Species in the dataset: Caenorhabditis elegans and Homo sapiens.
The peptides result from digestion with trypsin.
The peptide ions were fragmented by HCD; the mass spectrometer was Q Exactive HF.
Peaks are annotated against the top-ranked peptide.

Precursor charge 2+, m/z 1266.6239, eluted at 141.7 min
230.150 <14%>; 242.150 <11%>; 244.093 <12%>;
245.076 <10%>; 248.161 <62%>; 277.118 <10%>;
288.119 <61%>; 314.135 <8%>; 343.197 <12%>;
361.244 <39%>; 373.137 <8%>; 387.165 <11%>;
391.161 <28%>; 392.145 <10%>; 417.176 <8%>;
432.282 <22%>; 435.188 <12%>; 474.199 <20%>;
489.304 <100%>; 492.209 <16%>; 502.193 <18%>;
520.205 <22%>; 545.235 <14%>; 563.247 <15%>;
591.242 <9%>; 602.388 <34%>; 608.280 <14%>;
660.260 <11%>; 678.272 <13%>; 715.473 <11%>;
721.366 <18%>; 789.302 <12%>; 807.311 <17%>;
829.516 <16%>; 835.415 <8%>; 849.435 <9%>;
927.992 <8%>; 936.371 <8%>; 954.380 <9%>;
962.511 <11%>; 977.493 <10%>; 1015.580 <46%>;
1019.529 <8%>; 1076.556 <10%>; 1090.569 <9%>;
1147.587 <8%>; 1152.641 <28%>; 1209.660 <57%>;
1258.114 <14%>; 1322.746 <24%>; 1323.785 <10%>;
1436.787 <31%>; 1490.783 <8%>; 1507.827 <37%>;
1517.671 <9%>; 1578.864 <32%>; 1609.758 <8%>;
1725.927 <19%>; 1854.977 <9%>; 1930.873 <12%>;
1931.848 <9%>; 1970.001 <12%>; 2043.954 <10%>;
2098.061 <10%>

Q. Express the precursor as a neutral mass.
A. The calculation (m/z − 1.00728) × 2 returns 2531.233 Da.

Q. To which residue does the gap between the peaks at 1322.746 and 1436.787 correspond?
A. They sit 114.041 apart, and that matches asparagine (N) (residue mass 114.043).

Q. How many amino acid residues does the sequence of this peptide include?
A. Its length is 25 residues.

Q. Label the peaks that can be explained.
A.
  230.150 y2-H2O
  242.150 int(IGA)
  244.093 int(EN)
  245.076 int(DE)
  248.161 y2
  277.118 int(EF)
  288.119 b3
  343.197 int(GALT)
  361.244 y3
  373.137 int(GADE)
  391.161 int(FGAD)
  392.145 int(DEF)
  417.176 b4-H2O
  432.282 y4
  435.188 b4
  474.199 b5-H2O
  489.304 y5
  492.209 b5
  545.235 b6-H2O
  563.247 b6
  602.388 y6
  660.260 b7-H2O
  678.272 b7
  715.473 y7
  789.302 b8-H2O
  807.311 b8
  829.516 y8
  927.992 y18²⁺
  936.371 b9-H2O
  954.380 b9
  1015.580 y10
  1152.641 y11
  1209.660 y12
  1258.114 precursor-NH3²⁺
  1322.746 y13
  1436.787 y14
  1507.827 y15
  1517.671 b15
  1578.864 y16
  1725.927 y17
  1854.977 y18
  1930.873 b19
  1970.001 y19
  2043.954 b20
  2098.061 y21

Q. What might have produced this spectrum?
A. SAEFGADEFAANLGHGENLIGALTK - firm

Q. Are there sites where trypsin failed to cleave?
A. It has none.

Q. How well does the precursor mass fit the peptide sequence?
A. From the calculated m/z, 1266.6219, an error of +1.6 ppm follows.